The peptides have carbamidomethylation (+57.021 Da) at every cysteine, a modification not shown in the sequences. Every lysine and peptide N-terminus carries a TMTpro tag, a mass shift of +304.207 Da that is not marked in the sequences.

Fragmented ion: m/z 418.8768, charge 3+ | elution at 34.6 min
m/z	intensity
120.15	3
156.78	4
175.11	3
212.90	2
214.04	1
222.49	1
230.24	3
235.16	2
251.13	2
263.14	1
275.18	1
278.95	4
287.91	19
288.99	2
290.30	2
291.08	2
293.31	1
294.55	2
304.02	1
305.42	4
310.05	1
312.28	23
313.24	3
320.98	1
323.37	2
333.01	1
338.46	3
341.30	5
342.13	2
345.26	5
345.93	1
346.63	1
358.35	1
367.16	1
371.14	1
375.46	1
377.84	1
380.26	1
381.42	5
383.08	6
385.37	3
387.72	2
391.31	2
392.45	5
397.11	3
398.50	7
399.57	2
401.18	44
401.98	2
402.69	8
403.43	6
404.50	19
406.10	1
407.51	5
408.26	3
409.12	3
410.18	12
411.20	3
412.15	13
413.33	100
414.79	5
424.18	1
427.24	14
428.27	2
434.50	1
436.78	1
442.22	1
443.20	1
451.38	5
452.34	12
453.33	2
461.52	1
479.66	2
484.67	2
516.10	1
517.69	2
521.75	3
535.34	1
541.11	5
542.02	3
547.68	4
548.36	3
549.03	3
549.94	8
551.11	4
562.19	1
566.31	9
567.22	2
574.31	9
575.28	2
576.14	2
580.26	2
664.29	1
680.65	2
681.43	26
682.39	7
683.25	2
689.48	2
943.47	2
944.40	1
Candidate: FNDFDHR [0.99]
Elemental formula: C50[13C]7H80N14[15N]2O16; Calculated mass: 1253.6114 Da; Mass error: -2.2 ppm; Intensity explained: 50%; Cleavages seen: 6 of 6; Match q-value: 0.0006; From protein: SAFB-like transcription modulator (SLTM, Q9NWH9); Location: 768-774; Observed mass: 1253.609 Da; Order not fixed by the main ion series: none
Peak identities: 413.33 = precursor-H2O^3; 681.43 = b3; 312.28 = y2; 287.91 = y4^2; 427.24 = y3; 452.34 = b1; 410.18 = y3-NH3; 574.31 = y4; 566.31 = b2; 682.39 = b3+i; 345.26 = y5^2; 414.79 = b4^2; 175.11 = y1; 411.20 = y3-NH3+i; 548.36 = b2-H2O; 120.15 = immonium F; 428.27 = y3+i; 575.28 = y4+i; 453.33 = b1+i; 567.22 = b2+i; 943.47 = b5; 944.40 = b5+i

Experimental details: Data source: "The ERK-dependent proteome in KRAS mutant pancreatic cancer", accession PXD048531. The biological material was derived from Homo sapiens. The study maps ERK-dependent protein and phosphosite changes in KRAS mutant pancreatic cancer cell lines treated with the selective ERK1/2 inhibitor SCH772984 or DMSO for 1 and 24 h. Each cell line forms one TMTpro 16-plex set (quadruplicates per condition and time), fractionated by high-pH reversed phase and analysed for global proteome and Fe-NTA/TiO2-enriched phosphoproteome. Conditions of this sample: material: cultured cells; health: pancreatic ductal adenocarcinoma (KRAS mutant); extract: total peptides (global proteome); multiplexed conditions: SCH772984 1 uM vs vehicle (DMSO), 1 h and 24 h; fraction: 15. The sample was digested using trypsin. Instrument = Orbitrap Fusion Lumos; fragmentation = CID. Expect fragment mass errors of up to 0.5 m/z.